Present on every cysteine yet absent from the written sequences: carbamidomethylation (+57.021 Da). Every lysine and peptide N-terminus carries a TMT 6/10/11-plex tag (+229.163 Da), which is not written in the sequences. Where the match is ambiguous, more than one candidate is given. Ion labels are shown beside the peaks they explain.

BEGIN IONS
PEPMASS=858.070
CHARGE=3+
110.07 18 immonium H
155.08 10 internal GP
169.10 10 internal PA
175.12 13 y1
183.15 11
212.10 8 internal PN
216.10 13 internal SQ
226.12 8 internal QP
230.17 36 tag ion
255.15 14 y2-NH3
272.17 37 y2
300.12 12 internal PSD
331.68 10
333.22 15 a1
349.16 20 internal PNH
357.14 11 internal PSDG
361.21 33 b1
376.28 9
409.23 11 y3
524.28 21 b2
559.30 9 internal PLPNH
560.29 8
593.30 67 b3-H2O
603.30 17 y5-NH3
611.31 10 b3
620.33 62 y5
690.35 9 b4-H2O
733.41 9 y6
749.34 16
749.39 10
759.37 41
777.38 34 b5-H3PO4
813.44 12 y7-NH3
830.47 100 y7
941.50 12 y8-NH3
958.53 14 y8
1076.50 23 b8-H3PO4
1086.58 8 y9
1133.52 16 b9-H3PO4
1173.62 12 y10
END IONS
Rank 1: MYSPS(ph)PSDGPASQQPLPNHPR
ID confidence: probable
Alternative assignments: MYSPSPS(ph)DGPASQQPLPNHPR (outside chance)
Matched intensity: 87%; Backbone bonds with an ion: 12 of 20; Measured neutral mass: 2571.188 Da; Residues the ladder does not order: P4-A11, P17-N18

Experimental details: The sample derives from Mus musculus. Recorded for this sample: strain: C57BL/6J; material: pancreatic islets.